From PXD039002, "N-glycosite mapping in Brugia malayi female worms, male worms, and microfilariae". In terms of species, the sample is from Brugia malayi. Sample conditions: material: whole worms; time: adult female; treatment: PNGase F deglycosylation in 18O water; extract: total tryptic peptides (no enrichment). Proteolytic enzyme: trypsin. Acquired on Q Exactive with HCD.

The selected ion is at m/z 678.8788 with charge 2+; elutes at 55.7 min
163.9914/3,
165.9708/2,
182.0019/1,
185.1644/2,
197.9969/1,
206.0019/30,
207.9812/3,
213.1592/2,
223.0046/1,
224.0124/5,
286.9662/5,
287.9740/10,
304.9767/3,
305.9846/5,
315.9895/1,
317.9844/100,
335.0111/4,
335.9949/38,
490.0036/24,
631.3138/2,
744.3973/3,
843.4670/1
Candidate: VLEATVISTGPGGR - probable
Modifications: none
Mass error: +1.6 ppm
Matched intensity: 4%
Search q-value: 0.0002
Species: Brugia malayi
Precursor neutral mass: 1355.743 Da
Order taken from the database: V1-L2, E3-T5, S8-R14
Matched peaks:
  631.3138 y7
  744.3973 y8
  843.4670 y9
  213.1592 b2
  185.1644 a2